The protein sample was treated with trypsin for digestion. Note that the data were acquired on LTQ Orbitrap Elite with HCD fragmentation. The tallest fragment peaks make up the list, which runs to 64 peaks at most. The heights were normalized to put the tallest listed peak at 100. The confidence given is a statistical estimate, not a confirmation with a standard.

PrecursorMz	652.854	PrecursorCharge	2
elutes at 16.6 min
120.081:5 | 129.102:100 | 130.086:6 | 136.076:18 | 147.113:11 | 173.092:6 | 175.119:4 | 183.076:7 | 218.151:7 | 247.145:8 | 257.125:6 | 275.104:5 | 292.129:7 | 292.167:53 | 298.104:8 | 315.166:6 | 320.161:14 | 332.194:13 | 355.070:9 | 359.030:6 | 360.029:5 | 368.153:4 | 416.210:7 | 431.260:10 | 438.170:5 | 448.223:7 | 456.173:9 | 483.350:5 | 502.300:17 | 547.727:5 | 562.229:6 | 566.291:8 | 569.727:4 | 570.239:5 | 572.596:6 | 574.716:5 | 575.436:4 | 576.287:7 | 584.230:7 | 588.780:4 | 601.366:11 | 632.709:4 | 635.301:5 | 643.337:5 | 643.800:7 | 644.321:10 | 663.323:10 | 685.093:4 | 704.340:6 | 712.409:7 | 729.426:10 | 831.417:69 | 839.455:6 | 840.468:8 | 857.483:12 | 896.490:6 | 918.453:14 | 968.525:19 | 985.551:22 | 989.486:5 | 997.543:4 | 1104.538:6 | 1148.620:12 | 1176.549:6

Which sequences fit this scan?
(+57.02)-VYQQQVAVNAK
Match probability: 85%

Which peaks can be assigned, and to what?
147.113: y1
218.151: y2
332.194: y3
431.260: y4
502.300: y5
601.366: y6
729.426: y7
857.483: y8
985.551: y9
1148.620: y10
320.161: b2
448.223: b3
576.287: b4
704.340: b5
130.086: y1-17
315.166: y3-17
712.409: y7-17
840.468: y8-17
968.525: y9-17
566.291: y10-17^2
129.102: a1
292.167: a2
257.125: internal-QQ
292.129: internal-YQ
136.076: imm Y

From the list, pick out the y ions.
y1, y2, y3, y4, y5, y6, y7, y8, y9 and y10.

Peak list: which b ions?
b2, b3, b4 and b5.